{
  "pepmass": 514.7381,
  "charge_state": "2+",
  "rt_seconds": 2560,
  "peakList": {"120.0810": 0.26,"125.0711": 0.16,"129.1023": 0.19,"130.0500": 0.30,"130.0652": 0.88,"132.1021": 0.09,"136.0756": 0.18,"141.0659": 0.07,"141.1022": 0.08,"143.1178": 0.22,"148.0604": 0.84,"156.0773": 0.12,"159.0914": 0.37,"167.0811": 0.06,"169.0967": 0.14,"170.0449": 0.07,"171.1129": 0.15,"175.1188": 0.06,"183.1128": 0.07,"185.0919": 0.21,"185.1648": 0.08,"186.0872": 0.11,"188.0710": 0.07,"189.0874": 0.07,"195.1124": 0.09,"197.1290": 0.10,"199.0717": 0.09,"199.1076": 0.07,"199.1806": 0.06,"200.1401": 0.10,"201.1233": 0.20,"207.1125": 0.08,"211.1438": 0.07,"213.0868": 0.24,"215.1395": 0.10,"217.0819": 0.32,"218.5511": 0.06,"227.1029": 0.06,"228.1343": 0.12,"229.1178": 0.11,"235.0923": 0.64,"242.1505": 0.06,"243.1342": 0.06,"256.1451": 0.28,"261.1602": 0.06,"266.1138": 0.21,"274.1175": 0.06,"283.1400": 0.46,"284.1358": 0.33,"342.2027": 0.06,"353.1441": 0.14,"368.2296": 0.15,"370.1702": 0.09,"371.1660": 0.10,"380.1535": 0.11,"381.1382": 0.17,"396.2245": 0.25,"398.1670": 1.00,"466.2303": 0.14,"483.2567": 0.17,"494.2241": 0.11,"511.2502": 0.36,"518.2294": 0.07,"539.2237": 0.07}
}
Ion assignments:
148.06  y1+
235.09  y2+
518.23  y4+
213.09  b2+
398.17  b4+
511.25  b5+
130.05  y1-H2O+
217.08  y2-H2O+
266.11  b3-H2O+
380.15  b4-H2O+
381.14  b4-NH3+
494.22  b5-NH3+
185.09  a2+
370.17  a4+
483.26  a5+
141.10  PA-CO internal
169.10  PA internal
186.09  AN internal
200.14  NI-CO internal
211.14  IP internal
228.13  NI internal
274.12  WS internal
283.14  PAN internal
396.22  PANI internal
159.09  imm. W
Match: DPANIPWSE
Assignment confidence: high
Modified residues: none
Formula: C46H65N11O16
Calculated monoisotopic mass: 1027.4611 Da
Precursor error: +0.6 ppm
Backbone bonds with an ion: 5 of 8
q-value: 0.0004
Termini: one end was not made by the enzyme
Stretches of unproven order: D1-P2, A3-N4, P6-W7

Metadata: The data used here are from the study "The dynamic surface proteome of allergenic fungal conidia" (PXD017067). Sample details: organism: Alternaria alternata; material: resting conidia. Protein cleavage by trypsin. The instrument used was Q Exactive.